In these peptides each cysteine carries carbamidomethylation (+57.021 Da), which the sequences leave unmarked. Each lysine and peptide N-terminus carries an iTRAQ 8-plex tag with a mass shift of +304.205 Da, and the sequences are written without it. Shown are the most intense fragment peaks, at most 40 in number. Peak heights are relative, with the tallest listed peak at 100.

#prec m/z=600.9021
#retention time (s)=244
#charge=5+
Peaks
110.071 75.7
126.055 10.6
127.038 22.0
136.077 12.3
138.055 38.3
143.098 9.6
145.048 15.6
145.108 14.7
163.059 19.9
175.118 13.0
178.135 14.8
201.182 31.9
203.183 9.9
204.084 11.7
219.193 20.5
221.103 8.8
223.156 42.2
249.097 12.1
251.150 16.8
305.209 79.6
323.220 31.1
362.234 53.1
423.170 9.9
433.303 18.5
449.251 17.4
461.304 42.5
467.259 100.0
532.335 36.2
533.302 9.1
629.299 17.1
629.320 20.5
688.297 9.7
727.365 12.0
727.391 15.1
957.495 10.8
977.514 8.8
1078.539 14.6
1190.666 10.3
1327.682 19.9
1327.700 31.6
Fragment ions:
imm(H): 110.07
y1: 175.12
whole tag: 305.21
b1: 362.23
a2: 433.30
b2: 461.30
b3: 532.34
y5: 533.30
y14-NH3(2+): 727.37
y7: 727.39
y9: 977.51
Peptide: GVAMNPVEHPHGGGNHQHIGHASTVR
Est. probability: 90%
Runners-up: none in contention
PTMs: only the fixed ones
Formula: C120[13C]7H198N45[15N]O37S
Theoretical neutral mass: 2999.4952 Da
Matched intensity: 38%
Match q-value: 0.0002
Order taken from the database: M4-Q17, H18-I19, G20-H21, A22-V25

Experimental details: The sample is from Arachis hypogaea. Digest: trypsin. Acquisition was done on TripleTOF 5600.